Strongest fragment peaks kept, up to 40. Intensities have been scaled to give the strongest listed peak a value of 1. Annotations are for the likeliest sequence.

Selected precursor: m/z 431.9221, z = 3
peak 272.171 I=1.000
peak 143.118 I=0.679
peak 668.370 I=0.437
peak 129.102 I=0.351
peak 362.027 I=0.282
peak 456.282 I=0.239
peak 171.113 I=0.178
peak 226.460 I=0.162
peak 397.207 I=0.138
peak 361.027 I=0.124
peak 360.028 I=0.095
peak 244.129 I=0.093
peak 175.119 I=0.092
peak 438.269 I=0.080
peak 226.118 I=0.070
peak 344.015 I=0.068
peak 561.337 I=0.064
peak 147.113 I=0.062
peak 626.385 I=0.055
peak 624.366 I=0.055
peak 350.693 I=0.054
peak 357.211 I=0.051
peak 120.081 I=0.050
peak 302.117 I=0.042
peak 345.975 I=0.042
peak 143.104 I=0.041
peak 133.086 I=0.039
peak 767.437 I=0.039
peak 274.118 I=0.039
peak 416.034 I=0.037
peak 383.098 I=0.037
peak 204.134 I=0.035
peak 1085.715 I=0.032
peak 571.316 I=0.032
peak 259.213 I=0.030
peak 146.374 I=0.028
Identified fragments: 175.119 y1, 272.171 y2, 571.316 y5, 668.370 y6, 767.437 y7, 171.113 b2, 626.385 b6, 143.118 a2, 244.129 int(DK), 357.211 int(LDK), 397.207 int(PALD), 456.282 int(VLDK)
Putative peptide: AVLDKVPALDPR
Confidence in the match: high
Formula: C58H100N16O17
Monoisotopic mass: 1292.7452 Da
Matched intensity: 61%
Cleavages seen: 6 of 11
Precursor neutral mass: 1292.744 Da

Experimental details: The sample: organism: Mycobacterium smegmatis; material: cell lysate immunoprecipitate; treatment: anti-FLAG pull-down; time: 12 h growth. Protease used: trypsin. The instrument in this experiment was orbitrap; ions were fragmented by HCD.